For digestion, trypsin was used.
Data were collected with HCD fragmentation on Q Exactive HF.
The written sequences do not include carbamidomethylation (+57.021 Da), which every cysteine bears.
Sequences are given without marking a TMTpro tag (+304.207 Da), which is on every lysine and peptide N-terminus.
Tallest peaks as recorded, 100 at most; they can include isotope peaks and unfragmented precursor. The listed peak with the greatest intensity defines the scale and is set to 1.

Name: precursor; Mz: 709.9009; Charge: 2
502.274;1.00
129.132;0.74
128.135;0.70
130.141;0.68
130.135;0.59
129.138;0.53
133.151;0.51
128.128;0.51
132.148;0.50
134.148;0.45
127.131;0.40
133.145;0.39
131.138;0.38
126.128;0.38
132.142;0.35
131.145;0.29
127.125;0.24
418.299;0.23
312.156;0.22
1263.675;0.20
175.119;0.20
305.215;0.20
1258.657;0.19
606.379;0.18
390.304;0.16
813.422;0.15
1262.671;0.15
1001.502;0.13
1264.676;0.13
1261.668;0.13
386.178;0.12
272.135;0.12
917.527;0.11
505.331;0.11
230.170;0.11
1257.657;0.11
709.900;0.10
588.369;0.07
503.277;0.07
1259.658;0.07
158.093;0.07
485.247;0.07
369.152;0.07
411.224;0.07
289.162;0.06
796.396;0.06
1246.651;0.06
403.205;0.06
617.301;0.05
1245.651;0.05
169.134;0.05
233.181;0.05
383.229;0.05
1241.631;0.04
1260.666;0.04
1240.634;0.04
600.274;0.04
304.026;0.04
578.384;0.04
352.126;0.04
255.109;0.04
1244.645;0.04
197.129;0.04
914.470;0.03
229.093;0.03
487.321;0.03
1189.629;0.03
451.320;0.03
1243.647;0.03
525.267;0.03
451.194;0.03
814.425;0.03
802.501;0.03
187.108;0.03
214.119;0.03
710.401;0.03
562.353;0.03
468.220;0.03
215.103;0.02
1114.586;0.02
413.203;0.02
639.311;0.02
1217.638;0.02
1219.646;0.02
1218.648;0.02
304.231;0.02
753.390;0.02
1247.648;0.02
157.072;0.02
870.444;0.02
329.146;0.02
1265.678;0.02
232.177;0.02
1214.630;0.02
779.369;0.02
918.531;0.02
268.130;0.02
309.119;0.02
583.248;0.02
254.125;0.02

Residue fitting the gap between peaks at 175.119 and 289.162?
The residue mass of asparagine (N) is 114.043, which matches the gap of 114.043.

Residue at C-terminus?
R = arginine.

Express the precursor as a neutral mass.
Mass (neutral) 1417.787 Da, computed as (m/z − 1.00728) × 2.

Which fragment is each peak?
y1 +R = 175.12, y2 +N = 289.16, y3 +N = 403.21, y4 +V = 502.27, y5 +D = 617.30, y7 +PV = 813.42, y8 +T = 914.47, y9 +S = 1001.50, b1 +I = 418.30, b2 +S = 505.33, b3 +T = 606.38, b5 +PV = 802.50, b6 +D = 917.53, y1-NH3 = 158.09, y2-NH3 = 272.14, y3-NH3 = 386.18, y4-NH3 = 485.25, y5-NH3 = 600.27, y7-NH3 = 796.40, b2-H2O = 487.32, b3-H2O = 588.37, a1 = 390.30, a3 = 578.38, parent²⁺ = 709.90, int PV-CO = 169.13, int VD-CO = 187.11, int PV = 197.13, int VN = 214.12, int VD = 215.10, int NN = 229.09, int PVD = 312.16, int DVN = 329.15, int PVDV = 411.22, int TPVD = 413.20, int PVDVN = 525.27, int PVDVNN = 639.31, tag ion = 305.22, tag reporter = 126.13, tag reporter = 127.13, tag reporter = 127.13, tag reporter = 128.13, tag reporter = 128.14, tag reporter = 129.13, tag reporter = 129.14, tag reporter = 130.14, tag reporter = 130.14, tag reporter = 131.14, tag reporter = 131.15, tag reporter = 132.14, tag reporter = 132.15, tag reporter = 133.15, tag reporter = 133.15, tag reporter = 134.15, y4 isotope = 503.28, parent²⁺ isotope = 710.40, y7 isotope = 814.43, b6 isotope = 918.53

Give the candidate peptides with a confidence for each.
ISTPVDVNNR
Estimated confidence: secure
Not ruled out: n/a

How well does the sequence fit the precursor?
We calculate m/z 709.8998, so the error is +1.6 ppm.

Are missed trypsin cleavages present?
Count: 0.

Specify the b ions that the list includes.
b1, b2, b3, b5 and b6.